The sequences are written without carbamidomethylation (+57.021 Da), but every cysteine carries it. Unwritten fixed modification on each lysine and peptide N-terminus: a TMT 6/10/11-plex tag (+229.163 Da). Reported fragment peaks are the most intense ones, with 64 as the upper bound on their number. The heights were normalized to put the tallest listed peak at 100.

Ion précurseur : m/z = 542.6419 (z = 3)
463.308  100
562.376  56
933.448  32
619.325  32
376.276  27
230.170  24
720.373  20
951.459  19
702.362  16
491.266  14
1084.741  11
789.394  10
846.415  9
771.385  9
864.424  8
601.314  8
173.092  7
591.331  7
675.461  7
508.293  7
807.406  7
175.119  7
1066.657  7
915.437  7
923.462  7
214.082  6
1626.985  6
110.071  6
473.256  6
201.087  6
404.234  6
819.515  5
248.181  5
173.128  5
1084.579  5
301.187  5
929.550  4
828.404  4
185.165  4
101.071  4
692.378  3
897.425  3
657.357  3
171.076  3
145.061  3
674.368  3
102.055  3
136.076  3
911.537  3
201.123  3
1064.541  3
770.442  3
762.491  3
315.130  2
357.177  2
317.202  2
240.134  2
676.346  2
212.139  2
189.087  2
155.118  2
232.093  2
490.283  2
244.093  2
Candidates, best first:
1. SSSQTSGSLVSK (99%)
Modified residues: only the fixed ones
Calculated mass: 1624.9038 Da
Share of listed intensity explained: 77%
Backbone bonds with an ion: 11 of 11
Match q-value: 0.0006
Source protein: CDKN2A-interacting protein (CDKN2AIP, Q9NXV6)
Ions assigned:
y(1) 376.276
y(2) 463.308
y(3) 562.376
y(4) 675.461
y(5) 762.491
y(6) 819.515
b(1) 317.202
b(2) 404.234
b(3) 491.266
b(4) 619.325
b(5) 720.373
b(6) 807.406
b(7) 864.424
b(8) 951.459
b(9) 1064.541
b(3)-H2O 473.256
b(4)-H2O 601.314
b(5)-H2O 702.362
b(6)-H2O 789.394
b(7)-H2O 846.415
b(8)-H2O 933.448
a(4) 591.331
a(5) 692.378
a(8) 923.462
int. SG 145.061
int. TS-H2O 171.076
int. SL-CO 173.128
int. TS 189.087
int. SL 201.123
int. SGS-H2O 214.082
int. SGS 232.093
immonium Q 101.071
tag ion 230.170

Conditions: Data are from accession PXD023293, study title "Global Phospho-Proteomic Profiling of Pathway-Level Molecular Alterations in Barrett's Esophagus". Species sampled: Homo sapiens. Conditions of this sample: material: esophageal biopsy; multiplexed: Barrett's esophagus, paired adjacent normal and non-Barrett's control biopsies. Peptides were generated by digestion with trypsin. MS/MS acquired on Q Exactive HF-X. Peaks come from MaxQuant's processed lists, in which most multiply charged fragments are given as 1+.